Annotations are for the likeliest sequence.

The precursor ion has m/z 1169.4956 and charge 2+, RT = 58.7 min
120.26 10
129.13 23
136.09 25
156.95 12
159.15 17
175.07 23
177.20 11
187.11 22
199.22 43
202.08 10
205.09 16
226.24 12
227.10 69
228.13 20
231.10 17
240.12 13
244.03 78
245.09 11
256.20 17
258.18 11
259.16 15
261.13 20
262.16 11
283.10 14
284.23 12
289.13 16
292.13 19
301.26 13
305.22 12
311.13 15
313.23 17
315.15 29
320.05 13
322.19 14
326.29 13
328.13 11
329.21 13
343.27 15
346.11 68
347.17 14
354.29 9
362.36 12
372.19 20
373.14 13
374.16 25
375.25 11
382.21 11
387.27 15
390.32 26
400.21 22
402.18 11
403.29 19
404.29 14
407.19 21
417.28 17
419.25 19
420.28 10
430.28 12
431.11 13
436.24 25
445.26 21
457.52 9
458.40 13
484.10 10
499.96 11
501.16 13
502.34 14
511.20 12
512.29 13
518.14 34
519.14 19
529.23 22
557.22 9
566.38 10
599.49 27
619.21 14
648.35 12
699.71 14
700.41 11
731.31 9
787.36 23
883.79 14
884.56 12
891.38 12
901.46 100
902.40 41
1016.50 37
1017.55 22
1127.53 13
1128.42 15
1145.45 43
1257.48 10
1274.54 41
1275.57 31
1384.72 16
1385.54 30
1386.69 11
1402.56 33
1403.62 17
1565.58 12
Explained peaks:
175.07: y1
322.19: y2
436.24: y3
700.41: y5
787.36: y6
901.46: y7
1016.50: y8
1145.45: y9
1274.54: y10
1402.56: y11
1565.58: y12
187.11: b2
244.03: b3
343.27: b4
400.21: b5
305.22: y2-NH3
419.25: y3-NH3
1127.53: y9-H2O
1257.48: y10-NH3
1385.54: y11-NH3
382.21: b5-H2O
529.23: b6-H2O
159.15: a2
315.15: a4
372.19: a5
136.09: imm(Y)
902.40: y7 iso1
1017.55: y8 iso1
1275.57: y10 iso1
1386.69: y11-NH3 iso1
1403.62: y11 iso1
Sequences that fit:
#1 DAGVGFPEYQEEDNSTYNFR	99%
PTMs: none | Elemental formula: C102H140N26O38 | Calculated mass: 2336.9822 Da | Mass error: -2.4 ppm | Share of listed intensity explained: 42% | Bonds covered: 15 of 19 | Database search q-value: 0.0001 | Protein: Cation-independent mannose-6-phosphate receptor (IGF2R, P11717) | Position in protein: 734-753 | Residues whose order the peaks leave open: D1-A2, F6-E8, T16-Y17

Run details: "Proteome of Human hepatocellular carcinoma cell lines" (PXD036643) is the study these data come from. The origin of the sample is Homo sapiens. Sample conditions: run type: fraction series; strain: HCCLM3; material: cultured cells; health: hepatocellular carcinoma; medium: DMEM with 10% fetal bovine serum; extract: whole-cell lysate tryptic peptides, high-pH reversed-phase fractionated; fraction: 3. The sample was digested using trypsin. Instrument = Q Exactive HF; fragmentation = HCD. Fragment tolerance: 0.5 m/z.